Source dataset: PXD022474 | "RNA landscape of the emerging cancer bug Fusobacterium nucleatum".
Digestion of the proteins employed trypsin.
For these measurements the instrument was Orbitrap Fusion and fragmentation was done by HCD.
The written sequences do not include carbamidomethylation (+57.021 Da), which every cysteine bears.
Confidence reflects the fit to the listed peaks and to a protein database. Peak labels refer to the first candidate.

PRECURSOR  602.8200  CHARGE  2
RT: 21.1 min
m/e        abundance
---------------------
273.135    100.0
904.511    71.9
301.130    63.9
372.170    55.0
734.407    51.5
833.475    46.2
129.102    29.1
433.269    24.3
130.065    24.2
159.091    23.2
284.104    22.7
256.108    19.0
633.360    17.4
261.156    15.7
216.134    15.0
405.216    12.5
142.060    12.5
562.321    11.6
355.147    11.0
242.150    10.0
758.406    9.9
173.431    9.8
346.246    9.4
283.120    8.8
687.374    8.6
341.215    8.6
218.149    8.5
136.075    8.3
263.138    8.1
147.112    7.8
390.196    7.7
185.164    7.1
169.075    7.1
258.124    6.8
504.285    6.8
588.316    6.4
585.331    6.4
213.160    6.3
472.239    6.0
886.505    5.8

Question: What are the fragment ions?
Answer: 147.112 y1; 218.149 y2; 346.246 y3; 562.321 y5; 633.360 y6; 734.407 y7; 833.475 y8; 904.511 y9; 301.130 b2; 372.170 b3; 129.102 y1-H2O; 886.505 y9-H2O; 283.120 b2-H2O; 284.104 b2-NH3; 273.135 a2; 216.134 internal-SK; 258.124 internal-WA; 159.091 imm(W)

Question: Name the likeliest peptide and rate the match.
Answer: NWAVTAESKAK (99%)

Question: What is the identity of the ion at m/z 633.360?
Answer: m/z 633.360 is identified as y6, representing the last 6 residues (AESKAK), charge 1+.

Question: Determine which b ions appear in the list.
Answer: b2 and b3.

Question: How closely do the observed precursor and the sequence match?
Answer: Using the theoretical m/z of 602.8197, one obtains an error of +0.5 ppm.

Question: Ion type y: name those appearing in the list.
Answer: y1, y2, y3, y5, y6, y7, y8 and y9.